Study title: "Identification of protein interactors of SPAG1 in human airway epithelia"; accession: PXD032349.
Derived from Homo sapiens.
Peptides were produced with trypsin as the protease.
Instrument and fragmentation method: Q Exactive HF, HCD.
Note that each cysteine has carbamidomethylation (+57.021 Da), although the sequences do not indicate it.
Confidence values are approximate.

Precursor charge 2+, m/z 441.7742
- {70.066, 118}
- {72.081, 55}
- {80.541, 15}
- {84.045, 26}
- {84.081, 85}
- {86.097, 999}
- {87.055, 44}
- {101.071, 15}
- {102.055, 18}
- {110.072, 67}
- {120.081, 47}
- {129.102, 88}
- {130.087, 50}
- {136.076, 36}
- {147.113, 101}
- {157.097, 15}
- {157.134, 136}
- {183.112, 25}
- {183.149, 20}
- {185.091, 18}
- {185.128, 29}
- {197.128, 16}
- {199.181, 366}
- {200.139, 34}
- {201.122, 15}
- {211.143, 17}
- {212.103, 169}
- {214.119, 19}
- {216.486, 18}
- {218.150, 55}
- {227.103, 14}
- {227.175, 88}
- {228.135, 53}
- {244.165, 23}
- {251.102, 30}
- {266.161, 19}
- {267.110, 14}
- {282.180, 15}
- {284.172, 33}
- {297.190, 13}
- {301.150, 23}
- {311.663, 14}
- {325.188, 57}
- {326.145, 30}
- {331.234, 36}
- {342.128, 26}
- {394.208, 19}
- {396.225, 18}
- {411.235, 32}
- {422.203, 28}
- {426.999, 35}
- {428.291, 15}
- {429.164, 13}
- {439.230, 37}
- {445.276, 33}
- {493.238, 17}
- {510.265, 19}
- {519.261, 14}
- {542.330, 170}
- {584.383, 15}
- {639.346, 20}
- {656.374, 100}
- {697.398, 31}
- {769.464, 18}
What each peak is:
* 70.066 = Imm-P
* 84.081 = Imm-K-NH3
* 86.097 = Imm-L/I
* 87.055 = Imm-N
* 129.102 = y1-H2O
* 130.087 = y1-NH3
* 147.113 = y1
* 157.134 = internal IA-CO
* 185.128 = internal IA
* 199.181 = a2
* 200.139 = y2-H2O
* 201.122 = y2-NH3
* 212.103 = internal NP
* 218.150 = y2
* 227.175 = b2
* 228.135 = internal LN
* 325.188 = internal LNP
* 326.145 = internal NPN
* 331.234 = y3
* 396.225 = internal PNIA
* 439.230 = internal LNPN
* 445.276 = y4
* 542.330 = y5
* 639.346 = y6-NH3
* 656.374 = y6
* 769.464 = y7
Plausible peptides:
1. LLNPNIAK (prob. 99%)
Mods: none | Formula: C40H71N11O11 | Cleavages seen: 7 of 7 | Source protein: Uridine phosphorylase 1 (UPP1, Q16831) | Species: Homo sapiens | Neutral mass: 881.534 Da